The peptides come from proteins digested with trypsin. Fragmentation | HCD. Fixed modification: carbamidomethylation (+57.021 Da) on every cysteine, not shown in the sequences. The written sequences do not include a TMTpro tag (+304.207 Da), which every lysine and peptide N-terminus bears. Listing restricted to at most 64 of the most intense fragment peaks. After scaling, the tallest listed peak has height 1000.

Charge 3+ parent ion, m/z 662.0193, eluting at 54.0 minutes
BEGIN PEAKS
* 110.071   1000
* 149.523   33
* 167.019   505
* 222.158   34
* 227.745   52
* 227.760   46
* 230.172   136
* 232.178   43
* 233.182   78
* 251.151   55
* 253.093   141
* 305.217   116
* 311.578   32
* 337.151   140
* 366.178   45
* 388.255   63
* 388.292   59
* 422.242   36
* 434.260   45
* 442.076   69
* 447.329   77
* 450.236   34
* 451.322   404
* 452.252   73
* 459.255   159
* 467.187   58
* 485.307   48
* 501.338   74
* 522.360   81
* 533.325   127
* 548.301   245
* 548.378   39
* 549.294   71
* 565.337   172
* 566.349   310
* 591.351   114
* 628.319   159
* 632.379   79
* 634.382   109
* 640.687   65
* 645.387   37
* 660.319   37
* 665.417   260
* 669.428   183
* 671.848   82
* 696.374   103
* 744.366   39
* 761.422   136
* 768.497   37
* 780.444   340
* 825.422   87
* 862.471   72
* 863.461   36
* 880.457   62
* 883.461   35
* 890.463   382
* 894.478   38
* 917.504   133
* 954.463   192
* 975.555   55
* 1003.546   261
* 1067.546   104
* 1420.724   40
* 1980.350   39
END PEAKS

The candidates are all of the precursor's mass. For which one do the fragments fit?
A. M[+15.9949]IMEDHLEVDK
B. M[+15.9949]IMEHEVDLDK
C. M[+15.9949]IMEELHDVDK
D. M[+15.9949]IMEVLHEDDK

C; M[+15.9949]IMEELHDVDK.

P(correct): 99%
Interpreted peaks: immonium H = 110.07, internal LH = 251.15, internal HD = 253.09, cleaved tag = 305.22, internal LHD = 366.18, y1+ = 451.32, b1+ = 452.25, y5++ = 459.26, internal HDVD = 467.19, b2-CH4SO+ = 501.34, b2+ = 565.34, y2+ = 566.35, b3-CH4SO+ = 632.38, precursor-CH4SO+++ = 640.69, b8++ = 660.32, y3+ = 665.42, b3+ = 696.37, b4-CH4SO+ = 761.42, y4+ = 780.44, b4+ = 825.42, b5-CH4SO+ = 890.46, y5+ = 917.50, b5+ = 954.46, b6-CH4SO+ = 1003.55, b6+ = 1067.55